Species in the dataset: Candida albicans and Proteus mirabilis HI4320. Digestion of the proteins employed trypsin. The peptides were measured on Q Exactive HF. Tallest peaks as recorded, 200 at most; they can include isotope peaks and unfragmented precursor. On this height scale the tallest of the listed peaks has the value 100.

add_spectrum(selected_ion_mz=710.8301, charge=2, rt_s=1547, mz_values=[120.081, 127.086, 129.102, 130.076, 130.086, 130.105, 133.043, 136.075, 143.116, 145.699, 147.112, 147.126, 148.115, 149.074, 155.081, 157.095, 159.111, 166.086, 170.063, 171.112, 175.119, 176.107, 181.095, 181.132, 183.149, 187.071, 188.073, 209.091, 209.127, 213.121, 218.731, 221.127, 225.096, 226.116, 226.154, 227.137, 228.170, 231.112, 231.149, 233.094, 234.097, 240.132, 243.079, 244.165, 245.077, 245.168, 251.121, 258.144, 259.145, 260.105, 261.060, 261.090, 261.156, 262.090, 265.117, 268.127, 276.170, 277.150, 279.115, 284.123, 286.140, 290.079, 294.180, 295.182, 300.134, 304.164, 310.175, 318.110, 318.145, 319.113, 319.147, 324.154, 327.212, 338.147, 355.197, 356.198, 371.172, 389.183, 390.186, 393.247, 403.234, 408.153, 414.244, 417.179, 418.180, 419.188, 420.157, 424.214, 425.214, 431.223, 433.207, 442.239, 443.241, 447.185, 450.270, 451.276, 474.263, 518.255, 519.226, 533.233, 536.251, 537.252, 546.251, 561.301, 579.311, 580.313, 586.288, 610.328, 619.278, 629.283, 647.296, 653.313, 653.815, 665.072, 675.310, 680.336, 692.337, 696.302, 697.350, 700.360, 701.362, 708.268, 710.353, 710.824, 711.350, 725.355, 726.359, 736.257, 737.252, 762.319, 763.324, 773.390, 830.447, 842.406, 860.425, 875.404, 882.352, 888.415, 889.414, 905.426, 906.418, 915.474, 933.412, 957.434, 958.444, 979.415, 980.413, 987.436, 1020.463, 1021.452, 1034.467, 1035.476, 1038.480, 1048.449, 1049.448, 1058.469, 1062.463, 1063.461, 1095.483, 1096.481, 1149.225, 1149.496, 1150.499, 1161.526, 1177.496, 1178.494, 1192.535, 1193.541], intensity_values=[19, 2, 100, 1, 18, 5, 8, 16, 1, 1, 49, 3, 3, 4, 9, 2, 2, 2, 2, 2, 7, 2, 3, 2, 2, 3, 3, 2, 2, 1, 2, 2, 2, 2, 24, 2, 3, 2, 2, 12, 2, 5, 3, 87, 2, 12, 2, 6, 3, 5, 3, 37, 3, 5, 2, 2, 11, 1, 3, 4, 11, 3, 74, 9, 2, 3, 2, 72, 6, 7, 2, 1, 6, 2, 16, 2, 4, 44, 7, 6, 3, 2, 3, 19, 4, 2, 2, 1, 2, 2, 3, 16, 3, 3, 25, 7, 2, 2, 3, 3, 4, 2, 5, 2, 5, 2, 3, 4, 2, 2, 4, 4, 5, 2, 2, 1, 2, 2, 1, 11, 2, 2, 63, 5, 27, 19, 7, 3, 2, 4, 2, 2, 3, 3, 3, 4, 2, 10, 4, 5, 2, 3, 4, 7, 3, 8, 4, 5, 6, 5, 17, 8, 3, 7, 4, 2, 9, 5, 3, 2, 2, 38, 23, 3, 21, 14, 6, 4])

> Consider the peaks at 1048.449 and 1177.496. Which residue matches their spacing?
With a residue mass of 129.043, glutamate (E) matches the gap of 129.047.

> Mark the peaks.
147.112 [y1 +K] | 244.165 [y2 +P] | 533.233 [y4 +C[Carbamidomethyl]E] | 696.302 [y5 +Y] | 979.415 [y8 +PGE] | 653.313 [y11++ +GIR] | 286.140 [b3 +DGI] | 442.239 [b4 +R] | 725.355 [b7 +PGE] | 888.415 [b8 +Y] | 1048.449 [b9 +C[Carbamidomethyl]] | 1177.496 [b10 +E] | 129.102 [y1-H2O] | 130.086 [y1-NH3] | 226.154 [y2-H2O] | 227.137 [y2-NH3] | 355.197 [y3-H2O] | 268.127 [b3-H2O] | 425.214 [b4-NH3] | 258.144 [a3] | 414.244 [a4] | 860.425 [a8] | 1149.496 [a10] | 710.824 [precursor++] | 284.123 [int PGE] | 327.212 [int GIR] | 447.185 [int PGEY] | 736.257 [int PGEYC[Carbamidomethyl]E] | 133.043 [imm(C(cam))] | 136.075 [imm(Y)] | 130.105 [y1-H2O isotope] | 148.115 [y1 isotope] | 245.168 [y2 isotope] | 356.198 [y3-H2O isotope] | 443.241 [b4 isotope] | 653.815 [y11++ isotope] | 726.359 [b7 isotope] | 889.414 [b8 isotope] | 980.413 [y8 isotope] | 1049.448 [b9 isotope] | 1150.499 [a10 isotope] | 1178.494 [b10 isotope]

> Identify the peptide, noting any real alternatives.
DGIRPGEYC[Carbamidomethyl]EPK 0.99
Likely co-fragmented peptide: KVPGYLDEEGANK (2+, m/z 710.36): 228.170 [b2] | 261.156 [y2] | 518.255 [y5] | 647.296 [y6] | 762.319 [y7] | 875.404 [y8]